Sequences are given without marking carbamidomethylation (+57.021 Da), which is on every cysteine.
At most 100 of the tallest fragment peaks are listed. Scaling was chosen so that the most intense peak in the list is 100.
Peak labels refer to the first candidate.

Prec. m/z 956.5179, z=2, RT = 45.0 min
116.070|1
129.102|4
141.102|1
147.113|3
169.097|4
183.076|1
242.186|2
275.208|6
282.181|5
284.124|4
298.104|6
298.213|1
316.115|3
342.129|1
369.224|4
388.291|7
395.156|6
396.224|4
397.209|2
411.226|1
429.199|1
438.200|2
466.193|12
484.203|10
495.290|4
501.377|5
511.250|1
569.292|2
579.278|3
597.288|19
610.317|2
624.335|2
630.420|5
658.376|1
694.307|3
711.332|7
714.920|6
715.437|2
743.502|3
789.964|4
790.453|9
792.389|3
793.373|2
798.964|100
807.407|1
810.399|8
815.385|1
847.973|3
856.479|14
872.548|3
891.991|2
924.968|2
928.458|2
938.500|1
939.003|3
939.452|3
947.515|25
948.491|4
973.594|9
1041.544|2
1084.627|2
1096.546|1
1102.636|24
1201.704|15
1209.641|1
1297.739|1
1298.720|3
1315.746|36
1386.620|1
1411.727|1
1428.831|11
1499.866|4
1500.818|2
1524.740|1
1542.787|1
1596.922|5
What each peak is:
147.113 y1
275.208 y2
388.291 y3
501.377 y4
630.420 y5
743.502 y6
872.548 y7
973.594 y8
1102.636 y9
1201.704 y10
1315.746 y11
658.376 y11^2+
1428.831 y12
714.920 y12^2+
1499.866 y13
1596.922 y14
798.964 y14^2+
856.479 y15^2+
891.991 y16^2+
316.115 b3
484.203 b5
597.288 b6
711.332 b7
810.399 b8
1524.740 b14
129.102 y1-H2O
1084.627 y9-H2O
1297.739 y11-H2O
1298.720 y11-NH3
789.964 y14-H2O^2+
790.453 y14-NH3^2+
847.973 y15-NH3^2+
183.076 b2-H2O
298.104 b3-H2O
395.156 b4-H2O
466.193 b5-H2O
579.278 b6-H2O
694.307 b7-NH3
792.389 b8-H2O
793.373 b8-NH3
569.292 a6
947.515 parent-H2O^2+
141.102 internal PA-CO
169.097 internal PA
242.186 internal LK
282.181 internal PAL
284.124 internal ADP
396.224 internal PALN
397.209 internal DPAL
495.290 internal PALNV
624.335 internal PALNVE
Putative IDs:
* EADPALNVETEIEILKK (near certain)
Modified residues: none
Calculated mass: 1911.0201 Da
Backbone bonds with an ion: 16 of 16
Neutral mass: 1911.021 Da

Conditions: Sample conditions: run type: standard. The technique used to fragment the peptides was HCD. No biological sample was used; the peptides were synthesised.